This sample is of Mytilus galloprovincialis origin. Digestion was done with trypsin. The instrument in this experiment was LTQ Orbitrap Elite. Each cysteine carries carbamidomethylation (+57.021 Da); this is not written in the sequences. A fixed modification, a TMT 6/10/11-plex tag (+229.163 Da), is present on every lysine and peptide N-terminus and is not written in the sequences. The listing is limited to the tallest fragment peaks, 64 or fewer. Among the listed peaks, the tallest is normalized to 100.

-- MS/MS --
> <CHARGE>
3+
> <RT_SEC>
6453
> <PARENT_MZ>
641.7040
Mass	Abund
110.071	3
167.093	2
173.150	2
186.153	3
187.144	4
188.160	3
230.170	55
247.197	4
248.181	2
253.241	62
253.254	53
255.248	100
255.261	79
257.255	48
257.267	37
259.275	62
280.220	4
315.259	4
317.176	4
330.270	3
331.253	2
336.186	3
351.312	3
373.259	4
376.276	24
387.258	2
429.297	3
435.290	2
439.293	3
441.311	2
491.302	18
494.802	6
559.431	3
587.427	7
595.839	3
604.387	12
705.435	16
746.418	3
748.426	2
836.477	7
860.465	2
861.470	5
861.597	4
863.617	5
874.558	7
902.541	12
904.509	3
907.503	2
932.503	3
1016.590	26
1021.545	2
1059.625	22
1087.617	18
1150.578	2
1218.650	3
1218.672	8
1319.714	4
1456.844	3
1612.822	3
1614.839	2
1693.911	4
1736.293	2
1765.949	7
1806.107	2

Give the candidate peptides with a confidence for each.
{"KWENAMTIDK": "99%"}

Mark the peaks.
  376.276 y1
  491.302 y2
  604.387 y3
  705.435 y4
  836.477 y5
  907.503 y6
  1021.545 y7
  1150.578 y8
  587.427 b1
  387.258 b2^2
  902.541 b3
  1016.590 b4
  1087.617 b5
  1218.672 b6
  1319.714 b7
  559.431 a1
  874.558 a3
  230.170 cleaved tag

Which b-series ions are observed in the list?
b1, b2, b3, b4, b5, b6 and b7.